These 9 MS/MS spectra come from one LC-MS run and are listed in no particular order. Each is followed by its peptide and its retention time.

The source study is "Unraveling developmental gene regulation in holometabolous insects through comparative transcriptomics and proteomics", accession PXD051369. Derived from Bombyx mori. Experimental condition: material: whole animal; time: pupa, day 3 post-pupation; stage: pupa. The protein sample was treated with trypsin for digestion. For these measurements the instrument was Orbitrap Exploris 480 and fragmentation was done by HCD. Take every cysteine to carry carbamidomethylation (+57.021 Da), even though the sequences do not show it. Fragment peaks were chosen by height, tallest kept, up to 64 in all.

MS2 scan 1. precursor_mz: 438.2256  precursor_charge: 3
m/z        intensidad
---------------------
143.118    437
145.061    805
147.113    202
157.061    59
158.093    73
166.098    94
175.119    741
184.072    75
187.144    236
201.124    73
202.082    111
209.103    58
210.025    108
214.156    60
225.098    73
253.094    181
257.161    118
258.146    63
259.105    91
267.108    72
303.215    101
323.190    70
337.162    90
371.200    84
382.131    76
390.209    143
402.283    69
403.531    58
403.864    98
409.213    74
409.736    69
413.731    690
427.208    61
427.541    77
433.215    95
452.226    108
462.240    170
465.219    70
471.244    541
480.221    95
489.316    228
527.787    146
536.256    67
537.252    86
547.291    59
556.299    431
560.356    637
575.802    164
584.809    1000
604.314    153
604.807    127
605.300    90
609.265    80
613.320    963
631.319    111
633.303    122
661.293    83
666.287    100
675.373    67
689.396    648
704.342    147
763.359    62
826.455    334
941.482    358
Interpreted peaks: y1 +R (175.119); y2 +K (303.215); y3 +V (402.283); y4 +S (489.316); y5 +A (560.356); y6 +E (689.396); y7 +H (826.455); y7++ (413.731); y8 +D (941.482); y8++ (471.244); y9++ +I (527.787); y10++ +G (556.299); y10+++ (371.200); y11++ +G (584.809); y11+++ (390.209); y12++ +G (613.320); y12+++ (409.213); b2 +SG (145.061); b3 +G (202.082); b4 +G (259.105); y1-NH3 (158.093); y8-H2O++ (462.240); y10-H2O++ (547.291); y11-H2O++ (575.802); y12-H2O++ (604.314); y12-NH3++ (604.807); b3-H2O (184.072); internal DH-CO (225.098); internal DH (253.094); internal ASV (258.146); internal HE (267.108)
Interpretation: SGGGIDHEASVKR
Conf.: 99%
Other contenders: none close
Eluted at 21.1 min

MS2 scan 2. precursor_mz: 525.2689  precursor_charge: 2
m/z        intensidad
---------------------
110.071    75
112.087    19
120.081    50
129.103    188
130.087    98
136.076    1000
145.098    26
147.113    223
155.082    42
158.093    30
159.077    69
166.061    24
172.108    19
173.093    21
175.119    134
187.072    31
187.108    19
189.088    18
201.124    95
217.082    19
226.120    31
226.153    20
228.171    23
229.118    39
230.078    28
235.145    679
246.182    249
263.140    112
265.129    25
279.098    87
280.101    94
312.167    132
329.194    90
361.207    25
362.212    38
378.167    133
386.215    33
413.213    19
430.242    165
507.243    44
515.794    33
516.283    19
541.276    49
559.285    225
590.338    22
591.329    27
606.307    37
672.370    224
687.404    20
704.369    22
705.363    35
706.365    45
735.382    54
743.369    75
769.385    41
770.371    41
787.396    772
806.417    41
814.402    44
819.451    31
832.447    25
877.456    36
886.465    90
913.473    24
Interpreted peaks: y1 +R (175.119); y3 +PG (329.194); y4 +T (430.242); y5 +E (559.285); y6 +I (672.370); y7 +D (787.396); y8 +V (886.465); b2 +YV (263.140); b3 +D (378.167); y1-NH3 (158.093); y3-NH3 (312.167); y4-NH3 (413.213); y5-H2O (541.276); y7-H2O (769.385); y7-NH3 (770.371); a2 (235.145); internal PG (155.082); internal DI-CO (201.124); internal DI (229.118); R-NH3 immonium (112.087); Y immonium (136.076)
Interpretation: YVDIETPGR
Conf.: 99%
Other contenders: none close
Likely also present: DASCEVVAHVATCR (3+), giving b2 (187.072); y5 (606.307); y6 (743.369); y7 (814.402); y8 (913.473)
Eluted at 51.7 min

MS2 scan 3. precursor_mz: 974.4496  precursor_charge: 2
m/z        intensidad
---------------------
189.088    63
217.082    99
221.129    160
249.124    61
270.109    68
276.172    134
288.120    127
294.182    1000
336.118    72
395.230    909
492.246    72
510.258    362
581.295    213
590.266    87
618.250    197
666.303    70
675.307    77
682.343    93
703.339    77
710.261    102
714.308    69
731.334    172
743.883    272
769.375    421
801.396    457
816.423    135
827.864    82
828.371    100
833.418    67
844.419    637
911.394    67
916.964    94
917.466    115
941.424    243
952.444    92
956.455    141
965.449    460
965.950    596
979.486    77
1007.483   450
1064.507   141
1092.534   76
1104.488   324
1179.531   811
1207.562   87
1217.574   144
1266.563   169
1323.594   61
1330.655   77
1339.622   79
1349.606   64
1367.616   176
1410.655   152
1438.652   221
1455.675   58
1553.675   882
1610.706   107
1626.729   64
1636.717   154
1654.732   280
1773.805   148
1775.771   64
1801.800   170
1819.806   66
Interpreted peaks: y2 +FK (294.182); y3 +T (395.230); y4 +D (510.258); y5 +A (581.295); y6 +T (682.343); y7 +S (769.375); y9 +GD (941.424); y10 +Y (1104.488); y11 +I (1217.574); y12 +I (1330.655); y13++ +R (743.883); y14++ +D (801.396); b6 (618.250); b7 +I (731.334); b8 +I (844.419); b9 +Y (1007.483); b10 +G (1064.507); b11 +D (1179.531); b11++ (590.266); b12 +S (1266.563); b13 +T (1367.616); b14 +A (1438.652); b15 +D (1553.675); b16 +T (1654.732); b16++ (827.864); b17 +F (1801.800); y2-H2O (276.172); y4-H2O (492.246); b7-NH3 (714.308); b13-H2O (1349.606); b13-H2O++ (675.307); b16-H2O (1636.717); a7 (703.339); a8 (816.423); a9 (979.486); a13 (1339.622); a14 (1410.655); a16 (1626.729); a17 (1773.805); prec-H2O++ (965.449); internal ST (189.088); internal DT (217.082); internal TF-CO (221.129); internal TF (249.124); internal TAD-H2O (270.109); internal TAD (288.120); internal YGD (336.118); b16++ iso1 (828.371); prec-H2O++ iso1 (965.950)
Interpretation: GSSDDRIIYGDSTADTFK
Conf.: 99%
Other contenders: none close
Eluted at 61.7 min

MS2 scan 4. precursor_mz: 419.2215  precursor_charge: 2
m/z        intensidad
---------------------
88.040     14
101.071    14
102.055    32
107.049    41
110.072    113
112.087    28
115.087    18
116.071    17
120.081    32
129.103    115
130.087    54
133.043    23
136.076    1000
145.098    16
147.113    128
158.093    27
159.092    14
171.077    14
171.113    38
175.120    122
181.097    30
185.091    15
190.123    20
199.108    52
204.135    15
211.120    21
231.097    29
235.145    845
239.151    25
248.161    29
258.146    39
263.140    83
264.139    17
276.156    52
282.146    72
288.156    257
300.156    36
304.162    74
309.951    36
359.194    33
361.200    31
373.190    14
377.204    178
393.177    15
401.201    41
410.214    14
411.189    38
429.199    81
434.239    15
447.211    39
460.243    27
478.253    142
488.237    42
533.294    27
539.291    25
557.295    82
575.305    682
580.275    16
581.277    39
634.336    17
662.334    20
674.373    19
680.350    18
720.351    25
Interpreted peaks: y1 +K (147.113); y2 +E (276.156); y3 +T (377.204); y4 +T (478.253); y5 +P (575.305); y5++ (288.156); y6 +V (674.373); b2 +YV (263.140); y1-H2O (129.103); y1-NH3 (130.087); y2-H2O (258.146); y3-H2O (359.194); y4-H2O (460.243); y5-H2O (557.295); a2 (235.145); prec-H2O++ (410.214); internal PT-CO (171.113); internal PT-H2O (181.097); internal PT (199.108); internal TE (231.097); internal PTT-H2O (282.146); internal PTT (300.156); internal PTTE (429.199); E immonium (102.055); Y immonium (136.076)
Interpretation: YVPTTEK
Conf.: 99%
Other contenders: none close
Eluted at 26.9 min

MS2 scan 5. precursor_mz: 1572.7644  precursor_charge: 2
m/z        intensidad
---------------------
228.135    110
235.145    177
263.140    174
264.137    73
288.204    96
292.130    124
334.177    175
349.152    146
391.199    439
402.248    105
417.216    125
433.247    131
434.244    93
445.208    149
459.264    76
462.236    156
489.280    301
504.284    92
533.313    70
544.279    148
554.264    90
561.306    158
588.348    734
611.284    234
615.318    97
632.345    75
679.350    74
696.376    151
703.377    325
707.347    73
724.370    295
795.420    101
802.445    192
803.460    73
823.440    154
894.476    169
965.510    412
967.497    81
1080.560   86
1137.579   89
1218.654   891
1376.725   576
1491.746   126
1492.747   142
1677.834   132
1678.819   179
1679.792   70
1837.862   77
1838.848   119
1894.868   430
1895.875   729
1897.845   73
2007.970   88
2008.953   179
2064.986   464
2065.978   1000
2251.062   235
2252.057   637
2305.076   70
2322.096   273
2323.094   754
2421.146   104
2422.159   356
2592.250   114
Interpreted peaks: y2 +LR (288.204); y3 +N (402.248); y4 +S (489.280); y5 +V (588.348); y6 +D (703.377); y7 +V (802.445); y8 +Y (965.510); y11 +PGV (1218.654); y13 +GT (1376.725); y14 +D (1491.746); y17 +CGE (1837.862); y18 +G (1894.868); y19 +I (2007.970); y20 +G (2064.986); y21 +W (2251.062); y22 +A (2322.096); y23 +V (2421.146); b2 +YV (263.140); b3 +Q (391.199); b4 +Y (554.264); b5 +G (611.284); b6 +I (724.370); b7 +V (823.440); b8 +A (894.476); b9 +W (1080.560); b10 +G (1137.579); y22-NH3 (2305.076); b6-NH3 (707.347); a2 (235.145); a6 (696.376); internal VQ (228.135); internal QY-CO (264.137); internal QY (292.130); internal YGI (334.177); internal QYG (349.152); internal PGVY (417.216); internal YGIV (433.247); internal QYGI (462.236); y14 iso1 (1492.747); y18 iso1 (1895.875); y20 iso1 (2065.978)
Interpretation: YVQYGIVAWGIGCGEDGTPGVYVDVSNLR
Conf.: 99%
Other contenders: none close
Eluted at 113.7 min

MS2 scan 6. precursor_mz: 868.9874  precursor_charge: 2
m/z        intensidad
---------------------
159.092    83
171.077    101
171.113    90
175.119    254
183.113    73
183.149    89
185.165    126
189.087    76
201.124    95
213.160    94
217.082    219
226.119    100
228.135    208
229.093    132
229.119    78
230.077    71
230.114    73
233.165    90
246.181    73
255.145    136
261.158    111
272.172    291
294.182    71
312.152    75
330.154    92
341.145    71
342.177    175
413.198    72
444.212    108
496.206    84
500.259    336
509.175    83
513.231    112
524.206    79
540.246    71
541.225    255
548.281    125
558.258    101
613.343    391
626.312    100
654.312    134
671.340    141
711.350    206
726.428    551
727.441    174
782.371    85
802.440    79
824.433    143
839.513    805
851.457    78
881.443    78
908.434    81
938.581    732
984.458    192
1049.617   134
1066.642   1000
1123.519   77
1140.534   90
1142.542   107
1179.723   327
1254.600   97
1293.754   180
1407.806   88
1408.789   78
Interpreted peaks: y1 +R (175.119); y2 +P (272.172); y4 +NN (500.259); y5 +I (613.343); y6 +L (726.428); y7 +L (839.513); y8 +V (938.581); y9 +Q (1066.642); y10 +L (1179.723); y12 +NN (1407.806); b2 +TD (217.082); b4 +LN (444.212); b5 +N (558.258); b6 +L (671.340); y2-NH3 (255.145); y9-NH3 (1049.617); b3-H2O (312.152); b5-H2O (540.246); b5-NH3 (541.225); b6-NH3 (654.312); b7-NH3 (782.371); b8-NH3 (881.443); a2 (189.087); internal VL-CO (185.165); internal DL-CO (201.124); internal VL (213.160); internal LN (228.135); internal NN (229.093); internal DL (229.119); internal LNN (342.177)
Interpretation: TDLNNLQVLLINNPR
Conf.: 99%
Other contenders: none close
Eluted at 103.7 min

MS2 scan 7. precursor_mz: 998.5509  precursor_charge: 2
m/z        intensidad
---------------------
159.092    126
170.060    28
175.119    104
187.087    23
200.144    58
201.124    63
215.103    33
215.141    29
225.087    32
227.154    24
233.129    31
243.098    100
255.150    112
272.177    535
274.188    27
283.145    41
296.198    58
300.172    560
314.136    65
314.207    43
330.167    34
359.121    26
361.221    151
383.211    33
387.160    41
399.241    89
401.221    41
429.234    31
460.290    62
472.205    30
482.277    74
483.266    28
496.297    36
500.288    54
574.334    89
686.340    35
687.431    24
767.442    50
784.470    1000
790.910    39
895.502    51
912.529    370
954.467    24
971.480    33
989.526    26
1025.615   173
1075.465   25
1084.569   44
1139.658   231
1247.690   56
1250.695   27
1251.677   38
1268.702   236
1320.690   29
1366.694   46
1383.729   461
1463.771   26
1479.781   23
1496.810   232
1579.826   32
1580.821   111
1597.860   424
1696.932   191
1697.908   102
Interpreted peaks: y1 +R (175.119); y2 +V (274.188); y3 +S (361.221); y4 +V (460.290); y5 +N (574.334); y7 +PL (784.470); y8 +Q (912.529); y9 +L (1025.615); y10 +N (1139.658); y11 +E (1268.702); y12 +D (1383.729); y13 +L (1496.810); y14 +T (1597.860); y15 +V (1696.932); b2 +WL (300.172); b3 +V (399.241); b4 +T (500.288); b8 (971.480); b9 +L (1084.569); y7-NH3 (767.442); y8-NH3 (895.502); y11-H2O (1250.695); y11-NH3 (1251.677); y12-NH3 (1366.694); y13-NH3 (1479.781); y14-NH3 (1580.821); b4-H2O (482.277); b8-NH3 (954.467); a2 (272.177); internal VT (201.124); internal TL (215.141); internal LVT-H2O (296.198); internal LVT (314.207); internal TLD (330.167); internal DEN (359.121); internal VTLD (429.234); internal LDEN (472.205); W immonium (159.092)
Interpretation: WLVTLDENLQPLNVSVR
Conf.: 99%
Other contenders: none close
Eluted at 111.4 min

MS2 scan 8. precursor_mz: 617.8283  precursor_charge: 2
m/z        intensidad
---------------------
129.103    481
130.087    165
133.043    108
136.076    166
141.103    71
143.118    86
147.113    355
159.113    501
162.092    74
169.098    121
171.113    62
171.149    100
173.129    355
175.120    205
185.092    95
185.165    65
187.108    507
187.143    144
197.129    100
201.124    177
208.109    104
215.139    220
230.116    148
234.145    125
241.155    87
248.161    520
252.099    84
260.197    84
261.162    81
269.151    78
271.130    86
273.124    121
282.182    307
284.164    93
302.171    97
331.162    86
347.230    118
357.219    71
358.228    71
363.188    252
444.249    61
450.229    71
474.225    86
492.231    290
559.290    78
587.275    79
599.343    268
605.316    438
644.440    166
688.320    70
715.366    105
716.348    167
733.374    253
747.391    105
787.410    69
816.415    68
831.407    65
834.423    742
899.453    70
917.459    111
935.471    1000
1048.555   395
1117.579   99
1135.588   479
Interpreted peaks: y1 +K (147.113); y2 +T (248.161); y3 +D (363.188); y4 +E (492.231); y5 +L (605.316); y6 +Q (733.374); y7 +T (834.423); y8 +T (935.471); y9 +L (1048.555); y10 +S (1135.588); b2 +VS (187.108); y1-H2O (129.103); y1-NH3 (130.087); y4-H2O (474.225); y6-H2O (715.366); y6-NH3 (716.348); y7-H2O (816.415); y8-H2O (917.459); y10-H2O (1117.579); y10-H2O++ (559.290); b2-H2O (169.098); b3-H2O (282.182); a2 (159.113); internal SL-CO (173.129); internal LT-CO (187.143); internal LT-H2O (197.129); internal SL (201.124); internal LT (215.139); internal TQ (230.116); internal SLT-H2O (284.164); internal SLT (302.171); internal TTQ (331.162); internal LTTQ (444.249)
Interpretation: VSLTTQLEDTK
Conf.: 99%
Other contenders: none close
Eluted at 60.5 min

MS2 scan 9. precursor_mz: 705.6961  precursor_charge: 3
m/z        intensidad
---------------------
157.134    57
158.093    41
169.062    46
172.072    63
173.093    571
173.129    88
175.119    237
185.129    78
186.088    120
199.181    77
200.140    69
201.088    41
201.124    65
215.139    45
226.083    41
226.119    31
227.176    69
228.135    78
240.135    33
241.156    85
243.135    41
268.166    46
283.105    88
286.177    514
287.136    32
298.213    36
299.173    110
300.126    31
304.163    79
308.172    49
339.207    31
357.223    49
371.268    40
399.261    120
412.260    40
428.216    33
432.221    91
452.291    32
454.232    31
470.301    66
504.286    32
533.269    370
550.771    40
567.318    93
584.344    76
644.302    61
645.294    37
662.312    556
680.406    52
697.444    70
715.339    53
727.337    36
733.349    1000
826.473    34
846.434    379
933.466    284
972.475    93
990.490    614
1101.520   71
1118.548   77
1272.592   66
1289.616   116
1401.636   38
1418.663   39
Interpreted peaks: y1 +R (175.119); y2 +E (304.163); y3 +Q (432.221); y4 +T (533.269); y5 +E (662.312); y6 +A (733.349); y7 +L (846.434); y8 +S (933.466); y9 +G (990.490); y10 +Q (1118.548); y12 +GN (1289.616); y13 +E (1418.663); b2 +TA (173.093); b3 +L (286.177); b4 +L (399.261); b5 +A (470.301); b6 +N (584.344); b8 +LE (826.473); y1-NH3 (158.093); y2-NH3 (287.136); y5-H2O (644.302); y6-H2O (715.339); y9-H2O (972.475); y10-NH3 (1101.520); y10-H2O++ (550.771); y12-NH3 (1272.592); y13-NH3 (1401.636); b3-H2O (268.166); b5-H2O (452.291); b6-NH3 (567.318); b7-NH3 (680.406); a4 (371.268); internal AL-CO (157.134); internal GN (172.072); internal SL-CO (173.129); internal AL (185.129); internal AN (186.088); internal LL-CO (199.181); internal NL-CO (200.140); internal AE (201.088); internal SL (201.124); internal LE-CO (215.139); internal LL (227.176); internal NL (228.135); internal LE (243.135); internal ALL (298.213); internal LAN (299.173); internal LLAN (412.260); internal ANLE (428.216)
Interpretation: TALLANLEGNQGSLAETQER
Conf.: 99%
Other contenders: none close
Eluted at 83.6 min